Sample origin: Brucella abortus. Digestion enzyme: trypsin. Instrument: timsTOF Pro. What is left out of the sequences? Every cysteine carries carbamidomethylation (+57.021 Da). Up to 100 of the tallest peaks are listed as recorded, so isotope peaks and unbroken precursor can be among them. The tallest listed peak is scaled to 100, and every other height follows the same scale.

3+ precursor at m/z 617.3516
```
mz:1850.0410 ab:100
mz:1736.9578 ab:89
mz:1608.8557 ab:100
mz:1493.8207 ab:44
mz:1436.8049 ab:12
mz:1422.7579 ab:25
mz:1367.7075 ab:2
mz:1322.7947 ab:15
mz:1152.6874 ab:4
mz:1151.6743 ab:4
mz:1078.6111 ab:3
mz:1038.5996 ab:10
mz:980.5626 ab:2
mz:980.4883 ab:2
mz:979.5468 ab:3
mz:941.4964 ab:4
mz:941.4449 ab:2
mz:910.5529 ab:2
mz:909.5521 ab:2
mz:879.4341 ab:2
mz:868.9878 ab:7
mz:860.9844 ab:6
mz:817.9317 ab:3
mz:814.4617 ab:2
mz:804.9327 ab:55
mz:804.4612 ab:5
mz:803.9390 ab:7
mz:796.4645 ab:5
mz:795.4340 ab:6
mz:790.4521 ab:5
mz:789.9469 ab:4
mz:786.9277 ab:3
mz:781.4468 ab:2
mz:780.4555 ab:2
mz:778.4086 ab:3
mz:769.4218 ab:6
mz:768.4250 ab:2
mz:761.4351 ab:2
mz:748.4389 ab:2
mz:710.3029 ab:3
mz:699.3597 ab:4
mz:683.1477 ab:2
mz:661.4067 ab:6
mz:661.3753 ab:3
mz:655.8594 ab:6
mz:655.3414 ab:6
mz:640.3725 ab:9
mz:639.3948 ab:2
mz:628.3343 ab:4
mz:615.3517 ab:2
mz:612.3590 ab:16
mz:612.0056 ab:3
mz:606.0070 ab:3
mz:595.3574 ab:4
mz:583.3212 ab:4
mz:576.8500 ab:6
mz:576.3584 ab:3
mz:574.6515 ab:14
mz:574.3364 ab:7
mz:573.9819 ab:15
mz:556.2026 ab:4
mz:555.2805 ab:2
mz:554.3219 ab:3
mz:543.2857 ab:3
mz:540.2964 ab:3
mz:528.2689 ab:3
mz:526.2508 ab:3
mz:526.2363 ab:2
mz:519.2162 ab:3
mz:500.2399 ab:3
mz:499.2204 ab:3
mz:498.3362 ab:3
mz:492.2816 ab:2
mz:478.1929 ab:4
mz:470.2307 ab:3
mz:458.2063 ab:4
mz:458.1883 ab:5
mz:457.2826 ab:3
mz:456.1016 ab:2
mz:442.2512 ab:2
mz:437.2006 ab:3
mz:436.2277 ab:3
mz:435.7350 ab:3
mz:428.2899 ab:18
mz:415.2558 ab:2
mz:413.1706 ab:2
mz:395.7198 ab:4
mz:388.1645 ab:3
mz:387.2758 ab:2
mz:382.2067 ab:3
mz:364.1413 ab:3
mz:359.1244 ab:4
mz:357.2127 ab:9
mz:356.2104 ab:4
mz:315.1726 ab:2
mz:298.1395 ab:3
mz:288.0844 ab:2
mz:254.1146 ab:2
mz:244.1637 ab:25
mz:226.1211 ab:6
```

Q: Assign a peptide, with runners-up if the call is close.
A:
1) LKDGDVALEIRPDLAPK 99%

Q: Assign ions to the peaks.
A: 244.16 y(2), 288.08 internal-DGD, 357.21 b(3), 428.29 y(4), 628.33 b(6), 640.37 y(6), 661.41 y(12) 2+, 699.36 b(7), 768.43 b(14) 2+, 795.43 b(8)-NH3, 796.46 y(7), 803.94 b(15) 2+, 804.93 y(15) 2+, 868.99 y(16) 2+, 909.55 y(8), 910.55 y(8) isotope, 941.50 b(9), 1038.60 y(9), 1151.67 y(10), 1152.69 y(10) isotope, 1422.76 b(13), 1436.80 y(13), 1493.82 y(14), 1608.86 y(15), 1736.96 y(16), 1850.04 precursor

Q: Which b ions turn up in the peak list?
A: b3, b6, b7, b9, b13, b14 and b15.

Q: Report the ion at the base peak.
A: What appears at m/z 1608.8557 is y(15), namely the last 15 residues (DGDVALEIRPDLAPK), charge 1+.

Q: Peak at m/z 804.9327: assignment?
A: That's y(15) 2+ at m/z 804.9327, in other words the last 15 residues (DGDVALEIRPDLAPK), charge 2+.